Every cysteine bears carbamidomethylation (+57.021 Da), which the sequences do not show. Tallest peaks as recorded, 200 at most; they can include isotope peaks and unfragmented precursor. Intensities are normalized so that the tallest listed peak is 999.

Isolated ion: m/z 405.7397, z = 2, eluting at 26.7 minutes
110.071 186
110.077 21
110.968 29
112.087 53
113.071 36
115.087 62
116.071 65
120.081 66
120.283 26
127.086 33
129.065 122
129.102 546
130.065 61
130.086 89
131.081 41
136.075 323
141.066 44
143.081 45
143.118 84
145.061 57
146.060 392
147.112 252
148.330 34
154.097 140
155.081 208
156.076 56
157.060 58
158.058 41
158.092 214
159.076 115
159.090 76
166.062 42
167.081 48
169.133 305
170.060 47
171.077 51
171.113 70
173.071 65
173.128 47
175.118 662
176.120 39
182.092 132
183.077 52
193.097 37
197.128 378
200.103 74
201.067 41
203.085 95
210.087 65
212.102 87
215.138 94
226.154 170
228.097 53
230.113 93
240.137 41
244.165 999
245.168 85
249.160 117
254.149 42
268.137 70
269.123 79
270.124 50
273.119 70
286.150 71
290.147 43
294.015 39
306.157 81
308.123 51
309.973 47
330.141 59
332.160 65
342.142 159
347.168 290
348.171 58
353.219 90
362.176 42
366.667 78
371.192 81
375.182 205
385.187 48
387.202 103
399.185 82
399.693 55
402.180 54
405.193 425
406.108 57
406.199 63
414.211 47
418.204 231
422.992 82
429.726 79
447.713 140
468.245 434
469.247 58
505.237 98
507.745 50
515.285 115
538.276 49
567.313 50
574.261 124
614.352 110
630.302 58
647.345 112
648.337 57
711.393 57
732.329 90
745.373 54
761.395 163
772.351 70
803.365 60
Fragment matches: y1 (147.11), y2 (244.17), y5 (515.29), y6 (614.35), y7 (711.39), b2 (197.13), b4 (353.22), b6 (567.31), y1-H2O (129.10), y1-NH3 (130.09), y2-H2O (226.15), a2 (169.13), int PVG (254.15), int VGVD (371.19), int PVGVD (468.25), y2 isotope (245.17), int PVGVD isotope (469.25)
Likeliest peptide: VPVGVDPK
Certainty: 0.98
Modifications: none | Precursor error: +0.2 ppm | Neutral mass: 809.465 Da

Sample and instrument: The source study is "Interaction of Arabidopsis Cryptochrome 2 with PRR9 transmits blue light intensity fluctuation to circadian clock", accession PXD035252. Sample from Arabidopsis thaliana. Sample conditions: genotype: PRR9:PRR9-GFP transgenic; material: seedlings; treatment: blue light 40 µmol m-2 s-1; time: 5 h blue light from ZT0 (ZT5); medium: MS medium with 3% sucrose; extract: GFP-Trap immunoprecipitation of PRR9-GFP, on-bead trypsin digest. Digestion: trypsin. For these measurements the instrument was Orbitrap Fusion Lumos and fragmentation was done by HCD.